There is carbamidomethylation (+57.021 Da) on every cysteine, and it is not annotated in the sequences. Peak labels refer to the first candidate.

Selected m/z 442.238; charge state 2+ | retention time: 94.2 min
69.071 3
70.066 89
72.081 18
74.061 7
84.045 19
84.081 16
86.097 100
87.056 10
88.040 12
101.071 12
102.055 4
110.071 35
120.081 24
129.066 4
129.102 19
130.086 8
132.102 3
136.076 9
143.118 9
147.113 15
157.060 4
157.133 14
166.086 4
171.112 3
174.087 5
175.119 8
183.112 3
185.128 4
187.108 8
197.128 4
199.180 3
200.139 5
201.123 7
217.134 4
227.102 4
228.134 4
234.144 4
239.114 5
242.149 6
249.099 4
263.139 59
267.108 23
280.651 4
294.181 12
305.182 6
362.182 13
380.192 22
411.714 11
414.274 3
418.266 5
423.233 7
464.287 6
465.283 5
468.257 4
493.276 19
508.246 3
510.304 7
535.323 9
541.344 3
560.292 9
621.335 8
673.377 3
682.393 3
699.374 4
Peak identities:
86.097,imm(L/I)
120.081,imm(F)
129.102,y1-H2O
84.081,imm(K-NH3)
147.113,y1
294.181,y2
87.056,a1
535.323,y5
130.086,y1-NH3
242.149,internal-AGL
464.287,y4
174.087,a2
682.393,y6
Candidate peptides:
- NSFAGLFK (0.99)
Molecular formula: C42H62N10O11
Calculated mass: 882.4600 Da
Explained intensity: 30%
Bonds covered: 5 of 7
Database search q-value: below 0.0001
Protein match: Leucine-rich repeat transmembrane neuronal protein 1 (Lrrtm1, Q8K377)
Location: 203-210

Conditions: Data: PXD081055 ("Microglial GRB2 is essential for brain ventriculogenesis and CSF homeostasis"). Organism of origin: Mus musculus. The sample: material: whole brain; genotype: wild type (Grb2 fl/fl control). The digesting enzyme was trypsin. Spectra from Q Exactive Plus, fragmentation method HCD.